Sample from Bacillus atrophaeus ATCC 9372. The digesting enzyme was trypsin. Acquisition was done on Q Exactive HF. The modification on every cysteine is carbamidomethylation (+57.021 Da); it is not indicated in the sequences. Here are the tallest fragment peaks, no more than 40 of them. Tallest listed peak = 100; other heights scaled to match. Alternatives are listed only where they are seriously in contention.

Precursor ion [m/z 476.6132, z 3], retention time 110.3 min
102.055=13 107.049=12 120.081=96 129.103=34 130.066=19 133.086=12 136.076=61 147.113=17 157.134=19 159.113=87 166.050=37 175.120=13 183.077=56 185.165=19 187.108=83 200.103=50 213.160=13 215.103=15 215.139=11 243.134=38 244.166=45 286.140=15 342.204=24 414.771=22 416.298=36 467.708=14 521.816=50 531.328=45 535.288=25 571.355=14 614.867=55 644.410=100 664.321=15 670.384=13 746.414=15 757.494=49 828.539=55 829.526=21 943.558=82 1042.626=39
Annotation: 644.410 -> y5, 159.113 -> SV-CO internal, 187.108 -> SV internal, 943.558 -> y8, 183.077 -> b2-NH3, 828.539 -> y7, 614.867 -> y11++, 200.103 -> b2, 521.816 -> y9++, 757.494 -> y6, 531.328 -> y4, 1042.626 -> y9, 416.298 -> y3, 129.103 -> y1-H2O, 342.204 -> LLD internal, 414.771 -> y7++, 147.113 -> y1, 286.140 -> VDA internal, 215.103 -> VD internal, 571.355 -> y10++, 670.384 -> y12-NH3++
Matches:
1. AQSVVDALLDRLK: firm
Modifications: none | Monoisotopic mass: 1426.8144 Da | Error: +2.4 ppm | Bonds covered: 10 of 12 | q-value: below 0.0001 | Protein match: NAD(FAD) dehydrogenase (BATR1942_12820, A0ABM5M085) | Order not fixed by the main ion series: A1-Q2, R11-L12